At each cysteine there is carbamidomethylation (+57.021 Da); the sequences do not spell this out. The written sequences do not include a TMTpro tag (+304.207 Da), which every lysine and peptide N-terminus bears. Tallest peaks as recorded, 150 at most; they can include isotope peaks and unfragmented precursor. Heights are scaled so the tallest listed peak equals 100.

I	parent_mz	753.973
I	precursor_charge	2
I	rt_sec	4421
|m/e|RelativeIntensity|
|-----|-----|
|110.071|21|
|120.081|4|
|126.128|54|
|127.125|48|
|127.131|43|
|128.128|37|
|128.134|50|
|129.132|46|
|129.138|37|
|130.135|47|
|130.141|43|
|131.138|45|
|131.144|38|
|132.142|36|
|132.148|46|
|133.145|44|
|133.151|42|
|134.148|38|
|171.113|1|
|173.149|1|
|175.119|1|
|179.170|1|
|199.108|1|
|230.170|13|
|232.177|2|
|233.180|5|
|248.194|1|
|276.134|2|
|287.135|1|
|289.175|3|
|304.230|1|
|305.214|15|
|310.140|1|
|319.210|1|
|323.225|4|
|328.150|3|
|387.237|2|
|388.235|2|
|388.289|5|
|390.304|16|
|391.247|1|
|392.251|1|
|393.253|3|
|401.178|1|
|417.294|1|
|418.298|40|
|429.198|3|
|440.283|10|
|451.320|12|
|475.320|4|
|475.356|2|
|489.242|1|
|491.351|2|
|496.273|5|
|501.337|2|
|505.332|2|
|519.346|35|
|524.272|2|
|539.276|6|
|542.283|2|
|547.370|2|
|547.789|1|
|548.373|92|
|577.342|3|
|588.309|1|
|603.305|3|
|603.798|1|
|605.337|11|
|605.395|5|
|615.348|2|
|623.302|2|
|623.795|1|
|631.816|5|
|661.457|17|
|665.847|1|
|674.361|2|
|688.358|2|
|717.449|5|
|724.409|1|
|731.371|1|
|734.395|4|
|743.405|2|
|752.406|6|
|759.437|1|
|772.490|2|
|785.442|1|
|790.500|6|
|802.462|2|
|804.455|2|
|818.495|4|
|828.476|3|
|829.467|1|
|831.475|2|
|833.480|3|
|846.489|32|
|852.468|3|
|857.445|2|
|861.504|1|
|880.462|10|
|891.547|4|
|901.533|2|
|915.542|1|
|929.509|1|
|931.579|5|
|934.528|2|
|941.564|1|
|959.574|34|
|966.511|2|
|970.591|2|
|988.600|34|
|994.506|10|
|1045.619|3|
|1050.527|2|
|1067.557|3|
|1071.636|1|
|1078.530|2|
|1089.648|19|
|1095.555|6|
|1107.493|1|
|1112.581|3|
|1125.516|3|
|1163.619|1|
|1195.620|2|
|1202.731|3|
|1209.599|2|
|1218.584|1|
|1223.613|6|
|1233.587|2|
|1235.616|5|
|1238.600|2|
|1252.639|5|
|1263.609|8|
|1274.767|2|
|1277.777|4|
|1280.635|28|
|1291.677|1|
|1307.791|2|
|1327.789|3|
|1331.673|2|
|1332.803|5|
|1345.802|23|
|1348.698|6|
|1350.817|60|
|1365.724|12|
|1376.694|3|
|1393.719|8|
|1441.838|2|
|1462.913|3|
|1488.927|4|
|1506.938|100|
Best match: ITPTELPK
Match probability: 0.99
Alternatives: n/a
PTMs: only the fixed ones
Monoisotopic mass: 1505.9314 Da
Bonds covered: 7 of 7
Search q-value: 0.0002
From protein: Intersectin-1 (Itsn1, Q9WVE9)
Protein positions: 1135-1142
Species: Rattus norvegicus
Measured neutral mass: 1505.931 Da
Order taken from the database: none
Marked peaks: 451.32 [y1] | 548.37 [y2] | 661.46 [y3] | 790.50 [y4] | 891.55 [y5] | 988.60 [y6] | 1089.65 [y7] | 418.30 [b1] | 519.35 [b2] | 717.45 [b4] | 846.49 [b5] | 959.57 [b6] | 772.49 [y4-H2O] | 387.24 [y4-NH3^2] | 970.59 [y6-H2O] | 1071.64 [y7-H2O] | 501.34 [b2-H2O] | 828.48 [b5-H2O] | 941.56 [b6-H2O] | 390.30 [a1] | 491.35 [a2] | 818.50 [a5] | 931.58 [a6] | 1506.94 [precursor] | 171.11 [int(TP-CO)] | 199.11 [int(TP)] | 310.14 [int(PTE-H2O)] | 328.15 [int(PTE)] | 429.20 [int(TPTE)] | 305.21 [whole tag] | 126.13 [reporter ion] | 127.13 [reporter ion] | 127.13 [reporter ion] | 128.13 [reporter ion] | 128.13 [reporter ion] | 129.13 [reporter ion] | 129.14 [reporter ion] | 130.14 [reporter ion] | 130.14 [reporter ion] | 131.14 [reporter ion] | 131.14 [reporter ion] | 132.14 [reporter ion] | 132.15 [reporter ion] | 133.15 [reporter ion] | 133.15 [reporter ion] | 134.15 [reporter ion]

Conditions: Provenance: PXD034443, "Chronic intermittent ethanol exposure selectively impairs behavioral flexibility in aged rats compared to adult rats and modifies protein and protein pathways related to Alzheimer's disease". Origin (species): Rattus norvegicus. Sample conditions: material: hippocampus; time: young adult (8 weeks old at start); tmt mix: ethanol gavage and water gavage rats; fraction: 8. Proteolysis: trypsin. Spectrometer: Q Exactive HF.